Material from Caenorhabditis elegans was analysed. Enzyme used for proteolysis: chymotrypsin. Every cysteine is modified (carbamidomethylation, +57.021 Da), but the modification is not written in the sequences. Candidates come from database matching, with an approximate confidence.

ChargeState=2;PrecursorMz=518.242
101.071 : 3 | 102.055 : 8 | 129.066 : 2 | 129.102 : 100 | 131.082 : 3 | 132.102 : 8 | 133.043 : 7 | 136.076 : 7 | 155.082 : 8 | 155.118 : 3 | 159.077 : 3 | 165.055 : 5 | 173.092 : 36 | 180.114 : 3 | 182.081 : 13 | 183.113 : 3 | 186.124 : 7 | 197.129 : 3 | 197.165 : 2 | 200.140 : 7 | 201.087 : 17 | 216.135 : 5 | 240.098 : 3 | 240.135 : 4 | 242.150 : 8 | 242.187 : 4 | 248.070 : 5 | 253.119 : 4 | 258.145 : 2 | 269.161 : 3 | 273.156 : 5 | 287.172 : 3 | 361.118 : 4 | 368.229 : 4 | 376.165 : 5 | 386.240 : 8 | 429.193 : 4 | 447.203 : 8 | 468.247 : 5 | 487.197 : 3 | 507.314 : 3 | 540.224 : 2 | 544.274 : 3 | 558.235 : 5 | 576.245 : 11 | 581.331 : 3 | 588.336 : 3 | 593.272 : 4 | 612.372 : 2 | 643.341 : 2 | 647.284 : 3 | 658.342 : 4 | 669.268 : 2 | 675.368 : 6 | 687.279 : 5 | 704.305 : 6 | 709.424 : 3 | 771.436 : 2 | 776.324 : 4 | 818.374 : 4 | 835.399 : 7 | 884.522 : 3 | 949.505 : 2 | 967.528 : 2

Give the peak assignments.
101.071: imm(Q)
102.055: imm(E)
132.102: y1
133.043: imm(C(cam))
173.092: a2
201.087: b2
242.150: y2-H2O
269.161: internal-SKA-H2O
287.172: internal-SKA
361.118: b3
376.165: internal-CSK
447.203: internal-CSKA
558.235: b5-H2O
576.245: b5
588.336: y5
647.284: b6
658.342: y6-NH3
675.368: y6
776.324: b7
818.374: y7-NH3
835.399: y7

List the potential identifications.
AECSKAEQL - 99%

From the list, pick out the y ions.
y1, y5, y6 and y7.

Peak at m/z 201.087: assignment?
m/z 201.087 is labelled b2, which refers to the first 2 residues (AE), charge 1+.

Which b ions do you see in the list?
b2, b3, b5, b6 and b7.